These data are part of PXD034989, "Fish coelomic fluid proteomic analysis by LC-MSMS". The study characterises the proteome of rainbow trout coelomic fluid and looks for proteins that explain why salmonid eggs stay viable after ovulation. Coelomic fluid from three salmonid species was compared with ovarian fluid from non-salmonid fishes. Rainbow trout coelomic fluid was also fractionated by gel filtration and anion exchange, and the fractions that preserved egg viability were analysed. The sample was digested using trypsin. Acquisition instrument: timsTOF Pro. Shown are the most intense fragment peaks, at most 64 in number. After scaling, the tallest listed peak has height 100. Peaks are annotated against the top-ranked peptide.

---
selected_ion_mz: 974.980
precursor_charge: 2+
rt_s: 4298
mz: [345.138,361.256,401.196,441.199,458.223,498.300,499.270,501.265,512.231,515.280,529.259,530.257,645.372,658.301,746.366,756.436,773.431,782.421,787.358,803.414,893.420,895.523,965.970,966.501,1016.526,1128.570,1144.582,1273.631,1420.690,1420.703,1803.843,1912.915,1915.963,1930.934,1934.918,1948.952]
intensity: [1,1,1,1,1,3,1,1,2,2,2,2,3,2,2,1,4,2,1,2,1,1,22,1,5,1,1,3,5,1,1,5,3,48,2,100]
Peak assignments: 345.138: b3+, 441.199: b4-NH3+, 458.223: b4+, 498.300: y4+, 501.265: a5+, 512.231: b5-NH3+, 529.259: b5+, 645.372: y5+, 746.366: y12++, 773.431: y6+, 787.358: b7-H2O+, 893.420: b15-NH3++, 965.970: precursor-H2O++, 1016.526: y8+, 1144.582: y9+, 1273.631: y10+, 1420.703: y11+, 1803.843: y15-NH3+, 1948.952: precursor+
Peptide candidates: {"QTDLAFEQGWQFHLTK": "99%"}
Calculated mass: 1947.9479 Da; Explained intensity: 66%; Cleavages seen: 9 of 15; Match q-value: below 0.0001; Order taken from the database: Q1-D3, G9-W10, H13-K16